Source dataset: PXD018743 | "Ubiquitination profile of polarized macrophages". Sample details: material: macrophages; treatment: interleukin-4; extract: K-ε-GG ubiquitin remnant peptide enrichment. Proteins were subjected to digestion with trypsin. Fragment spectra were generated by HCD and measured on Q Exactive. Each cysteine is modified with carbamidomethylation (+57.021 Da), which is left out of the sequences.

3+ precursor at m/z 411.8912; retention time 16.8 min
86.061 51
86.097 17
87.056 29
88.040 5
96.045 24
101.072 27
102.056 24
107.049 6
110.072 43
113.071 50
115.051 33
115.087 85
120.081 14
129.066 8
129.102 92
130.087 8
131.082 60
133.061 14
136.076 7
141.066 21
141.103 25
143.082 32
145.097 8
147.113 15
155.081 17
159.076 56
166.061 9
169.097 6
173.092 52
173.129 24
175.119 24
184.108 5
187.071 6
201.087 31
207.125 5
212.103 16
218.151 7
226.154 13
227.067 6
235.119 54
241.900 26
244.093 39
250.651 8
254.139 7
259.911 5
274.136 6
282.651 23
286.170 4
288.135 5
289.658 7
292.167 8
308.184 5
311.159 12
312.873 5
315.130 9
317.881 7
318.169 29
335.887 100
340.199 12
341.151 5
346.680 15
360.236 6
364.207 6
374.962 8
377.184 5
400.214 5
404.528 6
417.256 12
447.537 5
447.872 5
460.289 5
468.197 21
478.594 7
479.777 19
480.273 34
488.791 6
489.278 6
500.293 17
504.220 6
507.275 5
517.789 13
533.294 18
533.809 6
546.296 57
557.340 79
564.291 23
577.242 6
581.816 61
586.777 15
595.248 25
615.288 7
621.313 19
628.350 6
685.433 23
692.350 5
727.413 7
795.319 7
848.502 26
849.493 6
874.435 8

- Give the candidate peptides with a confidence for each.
  #1 AADQYKPK(gg)AK, 0.99

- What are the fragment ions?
  88.040	immonium D
101.072	immonium Q
115.087	a2
129.102	y1-H2O
130.087	y1-NH3
136.076	immonium Y
143.082	b2
147.113	y1
218.151	y2
315.130	int(ADQ)
460.289	y3
480.273	y7-NH3 2+
546.296	y8 2+
557.340	y4
581.816	y9 2+
685.433	y5
848.502	y6

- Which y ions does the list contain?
  y1, y2, y3, y4, y5, y6, y8 and y9.

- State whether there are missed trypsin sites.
  Zero.